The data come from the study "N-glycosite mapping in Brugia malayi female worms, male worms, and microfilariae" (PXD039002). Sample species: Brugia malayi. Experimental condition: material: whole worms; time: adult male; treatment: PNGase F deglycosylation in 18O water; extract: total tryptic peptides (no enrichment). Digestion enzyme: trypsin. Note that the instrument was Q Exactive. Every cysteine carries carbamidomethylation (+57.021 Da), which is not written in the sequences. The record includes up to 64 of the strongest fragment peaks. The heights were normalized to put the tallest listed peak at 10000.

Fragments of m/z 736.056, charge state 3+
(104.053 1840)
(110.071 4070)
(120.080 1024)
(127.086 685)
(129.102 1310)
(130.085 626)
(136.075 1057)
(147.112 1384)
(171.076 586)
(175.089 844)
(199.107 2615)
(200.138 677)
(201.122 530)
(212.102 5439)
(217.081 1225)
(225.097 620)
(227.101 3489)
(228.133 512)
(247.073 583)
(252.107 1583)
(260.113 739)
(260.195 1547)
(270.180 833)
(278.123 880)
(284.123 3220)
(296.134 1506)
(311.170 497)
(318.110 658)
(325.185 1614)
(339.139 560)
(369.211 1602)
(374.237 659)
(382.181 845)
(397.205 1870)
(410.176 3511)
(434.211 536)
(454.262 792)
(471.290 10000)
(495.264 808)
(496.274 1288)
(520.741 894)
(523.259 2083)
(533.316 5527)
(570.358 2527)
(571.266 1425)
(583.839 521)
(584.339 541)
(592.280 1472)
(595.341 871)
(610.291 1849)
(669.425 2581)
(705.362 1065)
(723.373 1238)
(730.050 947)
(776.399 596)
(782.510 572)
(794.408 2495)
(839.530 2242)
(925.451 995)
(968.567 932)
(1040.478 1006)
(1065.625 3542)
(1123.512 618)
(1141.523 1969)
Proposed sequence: ASHNISIAMDTPEGLVVPNIK (near certain, 99%)
Elemental formula: C96H160N26O31S
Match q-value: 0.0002
Explained peaks:
- 104.05: imm(M)
- 110.07: imm(H)
- 129.10: y1-H2O
- 130.09: y1-NH3
- 147.11: y1
- 199.11: internal TP
- 200.14: internal NI-CO
- 201.12: internal IS
- 212.10: internal PN
- 217.08: internal DT
- 225.10: internal SH
- 227.10: internal PE
- 228.13: internal NI
- 247.07: internal MD
- 252.11: internal HN
- 260.20: y2
- 270.18: internal GLV
- 278.12: b3-H2O
- 284.12: internal PEG
- 296.13: b3
- 311.17: internal VPN
- 318.11: internal AMD
- 325.19: internal PNI
- 339.14: internal SHN
- 374.24: y3
- 382.18: a4
- 397.21: internal PEGL
- 410.18: b4
- 454.26: y4-NH3
- 471.29: y4
- 495.26: a5
- 496.27: internal PEGLV
- 520.74: b10^2
- 523.26: b5
- 533.32: y10^2
- 570.36: y5
- 571.27: b11^2
- 583.84: y11^2
- 584.34: y11^2 isotope
- 592.28: b6-H2O
- 595.34: internal PEGLVV
- 610.29: b6
- 669.43: y6
- 705.36: b7-H2O
- 723.37: b7
- 730.05: prec-H2O^3
- 776.40: b8-H2O
- 782.51: y7
- 794.41: b8
- 839.53: y8
- 925.45: b9
- 968.57: y9
- 1040.48: b10
- 1065.63: y10
- 1123.51: b11-H2O
- 1141.52: b11